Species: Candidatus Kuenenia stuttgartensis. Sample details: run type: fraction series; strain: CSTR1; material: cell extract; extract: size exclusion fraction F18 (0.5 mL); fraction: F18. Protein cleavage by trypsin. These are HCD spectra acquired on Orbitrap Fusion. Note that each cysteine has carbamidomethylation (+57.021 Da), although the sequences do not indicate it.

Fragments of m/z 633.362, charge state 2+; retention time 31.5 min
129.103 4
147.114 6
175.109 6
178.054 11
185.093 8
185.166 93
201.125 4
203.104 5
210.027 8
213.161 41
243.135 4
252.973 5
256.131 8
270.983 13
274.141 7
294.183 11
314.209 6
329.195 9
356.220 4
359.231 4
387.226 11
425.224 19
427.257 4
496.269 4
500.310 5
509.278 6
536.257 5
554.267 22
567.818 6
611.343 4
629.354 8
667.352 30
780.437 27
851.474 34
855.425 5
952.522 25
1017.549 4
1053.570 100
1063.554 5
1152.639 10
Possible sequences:
  IVTTAIIEMFK: very high
Mods: none; Molecular formula: C59H100N12O16S; Calculated monoisotopic mass: 1264.7101 Da; Explained intensity: 85%; Bonds covered: 10 of 10; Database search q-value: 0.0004; Measured neutral mass: 1264.709 Da
Ions assigned:
ion	m/z
y1-H2O	129.10
y1	147.11
int. TT-CO	175.11
int. TT-H2O	185.09
a2	185.17
int. VT	201.13
int. TT	203.10
b2	213.16
int. IE	243.14
int. TTA-H2O	256.13
int. TTA	274.14
y2	294.18
b3	314.21
int. IIE	356.22
int. TTAI	387.23
y3	425.22
int. AIIE	427.26
y4-H2O	536.26
y4	554.27
y10-H2O^2	567.82
y5	667.35
y6	780.44
y7	851.47
y8	952.52
y9	1053.57
y10	1152.64